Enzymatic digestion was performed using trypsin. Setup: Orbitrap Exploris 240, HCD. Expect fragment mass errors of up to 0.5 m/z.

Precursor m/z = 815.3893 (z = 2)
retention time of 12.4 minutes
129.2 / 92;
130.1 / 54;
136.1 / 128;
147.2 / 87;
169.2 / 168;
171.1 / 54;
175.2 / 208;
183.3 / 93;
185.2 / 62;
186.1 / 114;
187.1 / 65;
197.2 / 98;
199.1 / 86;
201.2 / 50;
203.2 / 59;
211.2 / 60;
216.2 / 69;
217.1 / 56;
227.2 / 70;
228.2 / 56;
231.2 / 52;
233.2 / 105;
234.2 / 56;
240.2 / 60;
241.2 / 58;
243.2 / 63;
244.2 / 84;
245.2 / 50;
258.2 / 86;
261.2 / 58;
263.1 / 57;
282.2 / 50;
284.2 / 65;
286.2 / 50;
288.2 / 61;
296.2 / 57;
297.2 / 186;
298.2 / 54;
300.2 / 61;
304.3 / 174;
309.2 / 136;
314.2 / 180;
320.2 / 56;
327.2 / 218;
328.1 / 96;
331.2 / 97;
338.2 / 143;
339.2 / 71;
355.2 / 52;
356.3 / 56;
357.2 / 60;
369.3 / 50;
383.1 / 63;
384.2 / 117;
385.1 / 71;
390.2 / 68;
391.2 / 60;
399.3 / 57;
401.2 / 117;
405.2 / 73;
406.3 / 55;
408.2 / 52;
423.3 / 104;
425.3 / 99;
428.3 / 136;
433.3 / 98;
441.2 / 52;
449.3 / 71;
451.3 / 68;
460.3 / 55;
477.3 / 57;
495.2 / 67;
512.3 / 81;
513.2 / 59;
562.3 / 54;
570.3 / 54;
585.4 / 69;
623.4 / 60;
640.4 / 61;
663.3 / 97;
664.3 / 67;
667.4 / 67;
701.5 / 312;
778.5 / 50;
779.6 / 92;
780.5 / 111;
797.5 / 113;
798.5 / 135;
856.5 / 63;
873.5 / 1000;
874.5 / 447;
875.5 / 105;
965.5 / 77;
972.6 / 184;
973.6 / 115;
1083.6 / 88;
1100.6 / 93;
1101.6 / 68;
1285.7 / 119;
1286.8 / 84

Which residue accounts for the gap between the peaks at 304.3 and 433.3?
Difference 129.0, in line with glutamate (E) (residue mass 129.0).

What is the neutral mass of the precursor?
Result 1628.764 Da; calc: (m/z − 1.00728) × 2.

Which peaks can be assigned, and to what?
873.5 (y7) | 874.5 (y7 isotope) | 327.2 (b3-H2O) | 175.2 (y1) | 972.6 (y8) | 304.3 (y2) | 1285.7 (y11) | 384.2 (b4-H2O) | 973.6 (y8 isotope) | 433.3 (y3) | 663.3 (y5) | 1100.6 (y9) | 1083.6 (y9-NH3) | 199.1 (b2-H2O) | 1286.8 (y11 isotope) | 512.3 (b5-H2O) | 1101.6 (y9 isotope) | 856.5 (y7-NH3) | 640.4 (b6-H2O) | 217.1 (b2) | 562.3 (y4) | 286.2 (y2-H2O)

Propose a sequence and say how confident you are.
ESQGQQVPITEEER
Assignment confidence: confident, 99%

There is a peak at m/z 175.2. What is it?
The ion y1 gives the peak at m/z 175.2; it corresponds to the last residue (R), charge 1+.

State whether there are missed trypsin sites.
None present.

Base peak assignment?
The ion observed at m/z 873.5 is y7. It represents the last 7 residues (PITEEER), charge 1+.